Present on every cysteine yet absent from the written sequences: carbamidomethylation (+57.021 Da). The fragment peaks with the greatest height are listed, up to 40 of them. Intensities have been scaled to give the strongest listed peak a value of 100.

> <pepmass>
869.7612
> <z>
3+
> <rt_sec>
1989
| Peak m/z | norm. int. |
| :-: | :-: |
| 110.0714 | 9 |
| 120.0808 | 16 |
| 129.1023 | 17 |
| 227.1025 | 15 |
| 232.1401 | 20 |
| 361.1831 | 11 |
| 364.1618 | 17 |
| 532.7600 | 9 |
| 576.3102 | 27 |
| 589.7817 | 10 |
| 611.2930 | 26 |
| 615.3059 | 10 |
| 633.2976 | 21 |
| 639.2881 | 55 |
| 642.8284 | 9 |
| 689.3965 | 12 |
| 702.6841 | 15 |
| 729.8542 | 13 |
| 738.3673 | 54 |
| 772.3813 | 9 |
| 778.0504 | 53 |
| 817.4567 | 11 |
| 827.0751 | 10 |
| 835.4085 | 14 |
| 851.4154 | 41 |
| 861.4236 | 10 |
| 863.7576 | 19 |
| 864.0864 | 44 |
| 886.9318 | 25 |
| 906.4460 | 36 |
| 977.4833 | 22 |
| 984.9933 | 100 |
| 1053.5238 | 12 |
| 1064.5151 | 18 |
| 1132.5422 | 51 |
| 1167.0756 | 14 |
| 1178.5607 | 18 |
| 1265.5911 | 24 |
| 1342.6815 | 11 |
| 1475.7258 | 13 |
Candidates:
1) AGFPEHPVAPEPLSNSCQISKEGR, 0.99
Mods: only the fixed ones; Elemental formula: C112H175N33O37S; Error: +2.7 ppm; Matched intensity: 93%; Bond coverage: 17 of 23; Measured neutral mass: 2606.262 Da; Order not shown by the fragments: A1-G2, P4-E5, P7-V8, P10-E11, S20-K21, G23-R24
Peak annotations: {"110.0714": "imm. H", "120.0808": "imm. F", "227.1025": "int(PE)", "232.1401": "y2+", "361.1831": "y3+", "364.1618": "int(PEH)", "532.7600": "y9++", "576.3102": "y5+", "589.7817": "y10++", "611.2930": "a6+", "615.3059": "b12++", "633.2976": "y11++", "639.2881": "b6+", "689.3965": "y6+", "729.8542": "y13-NH3++", "738.3673": "y13++", "772.3813": "b15++", "778.0504": "y21+++", "817.4567": "y7+", "827.0751": "y22+++", "835.4085": "b8+", "851.4154": "y15++", "863.7576": "precursor-H2O+++", "864.0864": "precursor-NH3+++", "886.9318": "y16++", "906.4460": "b9+", "977.4833": "y8+", "984.9933": "y18++", "1053.5238": "y19++", "1064.5151": "y9+", "1132.5422": "b11+", "1178.5607": "y10+", "1265.5911": "y11+", "1342.6815": "b13+", "1475.7258": "y13+"}

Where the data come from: Recorded for this sample: run type: standard. Fragmentation by HCD. These are synthetic peptides, not a digest.